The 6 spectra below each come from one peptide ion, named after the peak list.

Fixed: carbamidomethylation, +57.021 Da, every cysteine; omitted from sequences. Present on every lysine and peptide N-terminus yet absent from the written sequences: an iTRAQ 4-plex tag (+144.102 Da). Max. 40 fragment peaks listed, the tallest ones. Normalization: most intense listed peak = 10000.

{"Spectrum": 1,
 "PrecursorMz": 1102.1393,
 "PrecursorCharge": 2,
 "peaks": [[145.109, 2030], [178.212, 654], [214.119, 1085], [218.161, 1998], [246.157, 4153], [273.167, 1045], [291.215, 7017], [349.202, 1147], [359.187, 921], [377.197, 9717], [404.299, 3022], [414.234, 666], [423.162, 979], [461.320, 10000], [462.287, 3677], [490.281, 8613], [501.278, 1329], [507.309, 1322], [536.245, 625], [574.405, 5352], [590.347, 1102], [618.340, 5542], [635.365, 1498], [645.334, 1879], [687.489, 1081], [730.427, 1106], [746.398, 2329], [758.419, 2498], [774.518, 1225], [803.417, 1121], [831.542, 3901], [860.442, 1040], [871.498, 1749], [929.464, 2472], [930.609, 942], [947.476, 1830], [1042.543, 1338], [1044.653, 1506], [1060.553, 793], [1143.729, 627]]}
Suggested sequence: TMIQQGGSIVNVGSIIGLK (99%)
Calculated mass: 2202.2650 Da; Species: Mus musculus
Assigned peaks: 291.215 is y1; 404.299 is y2; 461.320 is y3; 574.405 is y4; 687.489 is y5; 774.518 is y6; 831.542 is y7; 930.609 is y8; 1044.653 is y9; 1143.729 is y10; 246.157 is b1; 377.197 is b2; 490.281 is b3; 618.340 is b4; 746.398 is b5; 803.417 is b6; 860.442 is b7; 947.476 is b8; 1060.553 is b9; 359.187 is b2-H2O; 929.464 is b8-H2O; 1042.543 is b9-H2O; 218.161 is a1; 349.202 is a2; 462.287 is a3; 590.347 is a4; 214.119 is int VN; 414.234 is int SIVN; 145.109 is whole tag

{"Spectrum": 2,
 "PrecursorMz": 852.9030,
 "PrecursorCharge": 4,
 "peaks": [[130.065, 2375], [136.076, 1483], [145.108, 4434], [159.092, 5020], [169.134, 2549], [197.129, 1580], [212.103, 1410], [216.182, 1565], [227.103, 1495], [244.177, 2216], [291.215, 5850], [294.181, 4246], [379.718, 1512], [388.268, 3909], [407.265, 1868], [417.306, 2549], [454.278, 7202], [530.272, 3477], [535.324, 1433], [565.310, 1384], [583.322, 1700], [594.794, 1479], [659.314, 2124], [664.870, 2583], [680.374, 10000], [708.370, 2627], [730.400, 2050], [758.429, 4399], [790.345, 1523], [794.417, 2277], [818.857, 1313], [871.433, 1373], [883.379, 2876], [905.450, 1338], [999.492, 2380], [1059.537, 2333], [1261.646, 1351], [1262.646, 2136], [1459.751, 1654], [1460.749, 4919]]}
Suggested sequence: KPEDWDEEM[Oxidation]DGEWEPPVIQNPEYK (99%)
Calculated mass: 3407.5869 Da; Species: Mus musculus
Assigned peaks: 291.215 is y1; 454.278 is y2; 583.322 is y3; 680.374 is y4; 794.417 is y5; 664.870 is y10^2; 417.306 is b1; 758.429 is b4; 379.718 is b4^2; 1059.537 is b6; 530.272 is b6^2; 594.794 is b7^2; 659.314 is b8^2; 790.345 is b10^2; 818.857 is b11^2; 883.379 is b12^2; 565.310 is y3-H2O; 905.450 is y6-NH3; 169.134 is int PV-CO; 197.129 is int PV; 212.103 is int NP; 227.103 is int PE; 294.181 is int PPV; 407.265 is int PPVI; 535.324 is int PPVIQ; 136.076 is imm(Y); 159.092 is imm(W); 145.108 is whole tag

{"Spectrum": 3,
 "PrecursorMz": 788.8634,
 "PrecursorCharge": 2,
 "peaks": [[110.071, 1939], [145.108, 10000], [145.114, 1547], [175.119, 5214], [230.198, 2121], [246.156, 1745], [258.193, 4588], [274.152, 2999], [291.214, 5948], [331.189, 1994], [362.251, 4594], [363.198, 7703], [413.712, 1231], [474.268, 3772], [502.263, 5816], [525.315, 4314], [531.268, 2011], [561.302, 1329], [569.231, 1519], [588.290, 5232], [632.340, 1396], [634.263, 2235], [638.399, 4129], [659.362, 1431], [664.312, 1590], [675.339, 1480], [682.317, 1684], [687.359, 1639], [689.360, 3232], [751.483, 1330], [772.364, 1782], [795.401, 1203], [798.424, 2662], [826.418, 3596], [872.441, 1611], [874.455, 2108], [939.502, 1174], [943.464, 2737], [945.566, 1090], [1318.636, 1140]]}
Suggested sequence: EMNDAATFYTNR (90%)
Calculated mass: 1575.7109 Da; Species: Mus musculus
Assigned peaks: 175.119 is y1; 943.464 is y8; 274.152 is b1; 634.263 is b4; 246.156 is a1; 145.108 is whole tag

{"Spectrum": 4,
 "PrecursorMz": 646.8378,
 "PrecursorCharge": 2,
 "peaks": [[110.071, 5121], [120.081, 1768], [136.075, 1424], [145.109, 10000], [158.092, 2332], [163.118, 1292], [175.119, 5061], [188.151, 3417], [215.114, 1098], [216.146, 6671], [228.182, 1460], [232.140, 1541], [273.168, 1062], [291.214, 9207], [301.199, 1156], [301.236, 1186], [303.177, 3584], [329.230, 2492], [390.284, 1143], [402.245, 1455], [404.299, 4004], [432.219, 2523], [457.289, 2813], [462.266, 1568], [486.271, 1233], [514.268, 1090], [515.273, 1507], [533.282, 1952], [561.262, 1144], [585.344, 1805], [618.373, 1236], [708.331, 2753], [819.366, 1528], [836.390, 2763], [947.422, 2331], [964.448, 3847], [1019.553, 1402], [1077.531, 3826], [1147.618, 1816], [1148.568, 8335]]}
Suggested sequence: AIQQFEEAGR (99%)
Calculated mass: 1291.6642 Da; Species: Mus musculus
Assigned peaks: 175.119 is y1; 232.140 is y2; 303.177 is y3; 432.219 is y4; 561.262 is y5; 708.331 is y6; 836.390 is y7; 964.448 is y8; 1077.531 is y9; 216.146 is b1; 329.230 is b2; 457.289 is b3; 585.344 is b4; 158.092 is y1-NH3; 215.114 is y2-NH3; 819.366 is y7-NH3; 947.422 is y8-NH3; 188.151 is a1; 301.236 is a2; 120.081 is imm(F); 145.109 is whole tag

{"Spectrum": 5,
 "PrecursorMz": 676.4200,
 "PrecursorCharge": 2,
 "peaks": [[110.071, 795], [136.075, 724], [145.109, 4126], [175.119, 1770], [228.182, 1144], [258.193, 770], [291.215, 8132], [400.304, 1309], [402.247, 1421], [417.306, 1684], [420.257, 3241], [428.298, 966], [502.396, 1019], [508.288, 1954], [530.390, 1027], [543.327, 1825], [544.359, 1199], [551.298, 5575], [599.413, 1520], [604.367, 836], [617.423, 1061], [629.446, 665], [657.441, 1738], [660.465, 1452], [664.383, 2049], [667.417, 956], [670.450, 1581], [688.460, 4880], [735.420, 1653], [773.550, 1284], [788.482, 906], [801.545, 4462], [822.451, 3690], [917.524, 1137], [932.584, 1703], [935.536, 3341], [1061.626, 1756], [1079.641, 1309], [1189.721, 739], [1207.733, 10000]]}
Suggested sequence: KLSAIMEK (99%)
Calculated mass: 1350.8270 Da; Species: Mus musculus
Assigned peaks: 291.215 is y1; 420.257 is y2; 551.298 is y3; 664.383 is y4; 735.420 is y5; 822.451 is y6; 935.536 is y7; 417.306 is b1; 530.390 is b2; 617.423 is b3; 688.460 is b4; 801.545 is b5; 932.584 is b6; 1061.626 is b7; 402.247 is y2-H2O; 917.524 is y7-H2O; 599.413 is b3-H2O; 670.450 is b4-H2O; 502.396 is a2; 660.465 is a4; 773.550 is a5; 667.417 is p-H2O^2; 145.109 is whole tag

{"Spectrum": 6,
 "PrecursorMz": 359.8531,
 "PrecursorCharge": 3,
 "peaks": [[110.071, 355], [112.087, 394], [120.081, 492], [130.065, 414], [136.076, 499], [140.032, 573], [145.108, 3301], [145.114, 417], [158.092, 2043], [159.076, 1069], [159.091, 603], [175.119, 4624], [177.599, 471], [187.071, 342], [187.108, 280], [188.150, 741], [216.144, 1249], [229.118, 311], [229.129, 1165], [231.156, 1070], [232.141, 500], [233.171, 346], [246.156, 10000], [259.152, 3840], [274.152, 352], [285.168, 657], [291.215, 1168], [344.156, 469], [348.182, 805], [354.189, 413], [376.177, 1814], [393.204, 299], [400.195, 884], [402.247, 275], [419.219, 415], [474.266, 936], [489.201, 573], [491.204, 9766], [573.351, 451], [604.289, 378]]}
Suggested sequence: ACDLLDAR (98%)
Calculated mass: 1076.5406 Da; Species: Mus musculus
Assigned peaks: 175.119 is y1; 246.156 is y2; 474.266 is y4; 216.144 is b1; 376.177 is b2; 491.204 is b3; 604.289 is b4; 158.092 is y1-NH3; 229.129 is y2-NH3; 344.156 is y3-NH3; 188.150 is a1; 348.182 is a2; 159.076 is int DA-CO; 187.071 is int DA; 229.118 is int DL; 112.087 is imm(R-NH3); 145.108 is whole tag

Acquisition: The sample material stems from Mus musculus. Digestion enzyme: trypsin. Spectra from Q Exactive.